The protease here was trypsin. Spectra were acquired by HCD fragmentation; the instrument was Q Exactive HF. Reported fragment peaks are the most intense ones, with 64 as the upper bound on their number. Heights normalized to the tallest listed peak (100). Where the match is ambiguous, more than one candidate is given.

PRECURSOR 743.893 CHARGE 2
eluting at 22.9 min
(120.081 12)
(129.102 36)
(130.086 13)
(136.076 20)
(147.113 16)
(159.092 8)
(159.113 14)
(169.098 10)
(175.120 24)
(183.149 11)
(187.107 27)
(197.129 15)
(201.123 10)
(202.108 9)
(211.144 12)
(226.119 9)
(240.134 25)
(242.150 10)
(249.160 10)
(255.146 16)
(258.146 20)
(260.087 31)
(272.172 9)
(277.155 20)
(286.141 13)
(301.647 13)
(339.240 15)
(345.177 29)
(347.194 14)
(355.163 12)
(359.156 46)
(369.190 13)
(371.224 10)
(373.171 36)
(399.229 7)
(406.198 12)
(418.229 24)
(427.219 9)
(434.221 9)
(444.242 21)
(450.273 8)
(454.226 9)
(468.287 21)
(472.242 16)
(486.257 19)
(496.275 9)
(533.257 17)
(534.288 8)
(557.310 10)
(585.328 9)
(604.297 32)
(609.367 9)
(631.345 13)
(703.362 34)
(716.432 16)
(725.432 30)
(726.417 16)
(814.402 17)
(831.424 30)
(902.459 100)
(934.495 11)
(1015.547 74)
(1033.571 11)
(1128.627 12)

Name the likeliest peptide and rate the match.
{"VSGDILAQVADAAEK": 0.99}

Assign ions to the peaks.
129.102	y1-H2O
130.086	y1-NH3
147.113	y1
159.113	a2
169.098	b2-H2O
187.107	b2
226.119	b3-H2O
258.146	y2-H2O
260.087	int. SGD
286.141	int. GDI
347.194	y3
359.156	b4
373.171	int. SGDI
418.229	y4
454.226	b5-H2O
472.242	b5
533.257	y5
585.328	b6
604.297	y6
703.362	y7
814.402	y8-NH3
831.424	y8
902.459	y9
1015.547	y10
1128.627	y11

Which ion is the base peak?
The annotation at m/z 902.459 is y9, which stands for the last 9 residues (AQVADAAEK), charge 1+.